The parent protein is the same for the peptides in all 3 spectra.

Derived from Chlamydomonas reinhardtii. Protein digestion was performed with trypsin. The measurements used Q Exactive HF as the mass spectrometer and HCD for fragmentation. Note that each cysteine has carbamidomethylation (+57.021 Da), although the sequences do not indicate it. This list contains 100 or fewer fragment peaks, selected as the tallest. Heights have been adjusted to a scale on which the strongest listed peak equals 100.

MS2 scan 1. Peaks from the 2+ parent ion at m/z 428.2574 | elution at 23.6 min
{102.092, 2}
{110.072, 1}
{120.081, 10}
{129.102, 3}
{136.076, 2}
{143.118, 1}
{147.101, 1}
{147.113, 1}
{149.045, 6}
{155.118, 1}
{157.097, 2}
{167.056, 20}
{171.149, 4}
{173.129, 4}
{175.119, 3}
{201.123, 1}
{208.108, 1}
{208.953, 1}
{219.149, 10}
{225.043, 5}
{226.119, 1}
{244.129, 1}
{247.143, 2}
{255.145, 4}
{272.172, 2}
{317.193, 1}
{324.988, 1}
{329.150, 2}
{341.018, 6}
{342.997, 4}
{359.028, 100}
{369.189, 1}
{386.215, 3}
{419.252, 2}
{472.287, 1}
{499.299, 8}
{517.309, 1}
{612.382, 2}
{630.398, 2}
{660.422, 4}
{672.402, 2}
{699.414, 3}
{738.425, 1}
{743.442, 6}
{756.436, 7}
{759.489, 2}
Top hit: VGSILNPR (confident, 99%)
Ions assigned:
175.119	y1
272.172	y2
386.215	y3
499.299	y4
612.382	y5
699.414	y6
756.436	y7
157.097	b2
244.129	b3
255.145	y2-NH3
369.189	y3-NH3
738.425	y7-H2O
226.119	b3-H2O
129.102	a2
419.252	prec-H2O++

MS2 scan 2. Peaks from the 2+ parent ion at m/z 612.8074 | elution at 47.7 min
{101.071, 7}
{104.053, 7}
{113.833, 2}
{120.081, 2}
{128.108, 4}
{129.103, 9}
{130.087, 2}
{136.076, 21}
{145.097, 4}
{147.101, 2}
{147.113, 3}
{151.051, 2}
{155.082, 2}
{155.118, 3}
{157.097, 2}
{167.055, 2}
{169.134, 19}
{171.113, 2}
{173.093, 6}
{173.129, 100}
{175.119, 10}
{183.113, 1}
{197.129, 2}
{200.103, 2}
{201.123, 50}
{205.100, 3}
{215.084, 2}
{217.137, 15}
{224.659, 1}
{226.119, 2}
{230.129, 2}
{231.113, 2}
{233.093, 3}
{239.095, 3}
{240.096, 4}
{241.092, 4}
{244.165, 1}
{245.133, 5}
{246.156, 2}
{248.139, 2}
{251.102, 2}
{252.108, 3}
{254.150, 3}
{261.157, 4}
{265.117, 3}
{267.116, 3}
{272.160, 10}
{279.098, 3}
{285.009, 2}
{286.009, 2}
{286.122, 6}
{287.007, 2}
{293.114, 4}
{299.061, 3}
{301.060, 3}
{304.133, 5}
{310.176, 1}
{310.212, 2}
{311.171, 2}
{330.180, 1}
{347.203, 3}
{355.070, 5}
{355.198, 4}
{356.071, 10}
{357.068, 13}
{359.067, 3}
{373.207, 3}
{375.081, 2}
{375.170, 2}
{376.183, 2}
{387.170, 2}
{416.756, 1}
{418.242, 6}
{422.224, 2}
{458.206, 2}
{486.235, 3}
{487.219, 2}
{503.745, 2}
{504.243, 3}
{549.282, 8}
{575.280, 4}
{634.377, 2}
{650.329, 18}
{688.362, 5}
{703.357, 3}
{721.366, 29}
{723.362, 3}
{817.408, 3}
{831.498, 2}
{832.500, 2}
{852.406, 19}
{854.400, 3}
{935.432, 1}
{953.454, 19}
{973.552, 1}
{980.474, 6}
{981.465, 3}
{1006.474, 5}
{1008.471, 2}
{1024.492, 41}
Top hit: TVATMATMATAR (confident, 99%)
Ions assigned:
175.119	y1
246.156	y2
347.203	y3
418.242	y4
549.282	y5
650.329	y6
721.366	y7
852.406	y8
953.454	y9
1024.492	y10
201.123	b2
272.160	b3
373.207	b4
504.243	b5
575.280	b6
330.180	y3-NH3
703.357	y7-H2O
1006.474	y10-H2O
503.745	y10-H2O++
183.113	b2-H2O
254.150	b3-H2O
355.198	b4-H2O
486.235	b5-H2O
173.129	a2
244.165	a3
145.097	internal AT-CO
155.082	internal AT-H2O
171.113	internal VA
173.093	internal AT
205.100	internal TM-CO
215.084	internal TM-H2O
233.093	internal TM
286.122	internal ATM-H2O
304.133	internal ATM
375.170	internal ATMA
104.053	immonium M

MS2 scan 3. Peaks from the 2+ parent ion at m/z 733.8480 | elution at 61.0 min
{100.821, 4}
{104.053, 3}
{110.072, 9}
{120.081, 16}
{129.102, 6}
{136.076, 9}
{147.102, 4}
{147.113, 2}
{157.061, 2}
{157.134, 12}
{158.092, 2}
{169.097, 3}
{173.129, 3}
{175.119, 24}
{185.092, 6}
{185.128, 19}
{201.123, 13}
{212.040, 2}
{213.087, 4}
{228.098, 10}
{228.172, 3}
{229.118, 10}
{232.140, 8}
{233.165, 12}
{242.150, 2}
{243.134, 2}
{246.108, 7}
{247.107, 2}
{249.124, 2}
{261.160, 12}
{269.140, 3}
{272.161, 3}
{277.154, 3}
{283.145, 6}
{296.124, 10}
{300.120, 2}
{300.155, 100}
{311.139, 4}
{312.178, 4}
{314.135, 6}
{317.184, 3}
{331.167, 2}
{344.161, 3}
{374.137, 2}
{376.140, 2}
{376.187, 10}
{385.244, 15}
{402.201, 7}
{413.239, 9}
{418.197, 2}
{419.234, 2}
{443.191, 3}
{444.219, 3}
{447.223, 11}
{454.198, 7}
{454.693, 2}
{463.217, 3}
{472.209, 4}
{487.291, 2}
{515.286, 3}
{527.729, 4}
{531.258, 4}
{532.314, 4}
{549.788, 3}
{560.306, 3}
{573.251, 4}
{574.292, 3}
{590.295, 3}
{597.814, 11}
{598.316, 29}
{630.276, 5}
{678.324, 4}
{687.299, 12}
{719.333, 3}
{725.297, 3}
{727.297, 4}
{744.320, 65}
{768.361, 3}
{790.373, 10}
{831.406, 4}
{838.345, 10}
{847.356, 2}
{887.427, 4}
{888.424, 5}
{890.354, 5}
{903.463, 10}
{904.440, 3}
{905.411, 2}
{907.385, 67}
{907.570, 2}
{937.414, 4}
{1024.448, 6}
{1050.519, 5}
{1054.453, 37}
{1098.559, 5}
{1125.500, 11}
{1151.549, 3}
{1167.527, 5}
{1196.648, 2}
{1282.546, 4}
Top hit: LADLFYGGGTCHR (confident, 99%)
Ions assigned:
175.119	y1
312.178	y2
472.209	y3
573.251	y4
630.276	y5
687.299	y6
744.320	y7
907.385	y8
454.198	y8++
1054.453	y9
527.729	y9++
1167.527	y10
185.128	b2
300.155	b3
413.239	b4
560.306	b5
158.092	y1-NH3
727.297	y7-NH3
890.354	y8-NH3
157.134	a2
272.161	a3
385.244	a4
532.314	a5
201.123	internal DL-CO
229.118	internal DL
233.165	internal LF-CO
261.160	internal LF
283.145	internal FY-CO
311.139	internal FY
376.187	internal DLF
447.223	internal ADLF
110.072	immonium H
120.081	immonium F
136.076	immonium Y

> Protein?
TmcB/TmcC TPR repeats domain-containing protein (CHLRE_01g003950v5, A0A2K3E4X2).